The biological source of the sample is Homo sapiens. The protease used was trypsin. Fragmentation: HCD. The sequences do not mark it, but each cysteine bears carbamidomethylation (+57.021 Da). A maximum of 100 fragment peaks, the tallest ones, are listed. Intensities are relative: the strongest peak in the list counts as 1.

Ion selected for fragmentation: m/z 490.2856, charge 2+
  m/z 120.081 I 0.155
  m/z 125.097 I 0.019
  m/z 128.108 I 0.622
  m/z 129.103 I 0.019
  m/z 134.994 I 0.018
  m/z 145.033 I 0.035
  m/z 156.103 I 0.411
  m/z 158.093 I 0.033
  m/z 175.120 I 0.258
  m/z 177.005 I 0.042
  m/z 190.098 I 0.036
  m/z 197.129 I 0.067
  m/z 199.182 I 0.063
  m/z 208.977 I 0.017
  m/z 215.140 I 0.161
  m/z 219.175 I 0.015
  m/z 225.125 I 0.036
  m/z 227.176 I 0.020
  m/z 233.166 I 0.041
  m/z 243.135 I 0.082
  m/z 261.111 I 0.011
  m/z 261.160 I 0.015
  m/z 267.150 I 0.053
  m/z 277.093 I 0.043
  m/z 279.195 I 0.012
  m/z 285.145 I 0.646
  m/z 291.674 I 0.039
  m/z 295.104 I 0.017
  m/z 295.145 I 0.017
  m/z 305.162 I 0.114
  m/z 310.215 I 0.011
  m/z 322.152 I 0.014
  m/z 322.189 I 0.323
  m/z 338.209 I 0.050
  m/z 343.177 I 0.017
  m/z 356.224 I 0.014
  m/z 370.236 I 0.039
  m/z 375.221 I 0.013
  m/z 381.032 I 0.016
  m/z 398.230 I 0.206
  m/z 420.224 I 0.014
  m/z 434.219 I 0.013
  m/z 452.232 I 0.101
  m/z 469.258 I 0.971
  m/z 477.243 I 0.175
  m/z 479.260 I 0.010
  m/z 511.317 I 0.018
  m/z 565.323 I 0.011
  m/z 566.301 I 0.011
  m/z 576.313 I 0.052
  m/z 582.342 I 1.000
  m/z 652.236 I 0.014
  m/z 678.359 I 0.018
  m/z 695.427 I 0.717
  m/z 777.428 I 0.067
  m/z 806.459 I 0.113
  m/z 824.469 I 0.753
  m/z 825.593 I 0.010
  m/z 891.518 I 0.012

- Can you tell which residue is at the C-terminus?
  It is arginine (R).

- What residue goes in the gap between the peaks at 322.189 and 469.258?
  The step is 147.069; phenylalanine (F) has residue mass 147.068 and matches it.

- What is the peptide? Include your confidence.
  - (ac)-IELLFFR - firm

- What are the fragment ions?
  immonium F (120.08); a1 (128.11); b1 (156.10); y1-NH3 (158.09); y1 (175.12); internal LL-CO (199.18); internal EL-CO (215.14); internal EL-H2O (225.13); internal LL (227.18); internal LF-CO (233.17); internal EL (243.14); internal LF (261.16); internal FF-CO (267.15); b2 (285.15); y4++ (291.67); internal FF (295.15); y2-NH3 (305.16); y2 (322.19); a3 (370.24); b3 (398.23); y3-NH3 (452.23); y3 (469.26); b4 (511.32); y4 (582.34); y5 (695.43); y6-H2O (806.46); y6 (824.47)

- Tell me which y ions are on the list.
  y1, y2, y3, y4, y5 and y6.

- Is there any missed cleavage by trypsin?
  No, none.

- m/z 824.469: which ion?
  m/z 824.469 represents y6, namely the last 6 residues (ELLFFR), charge 1+.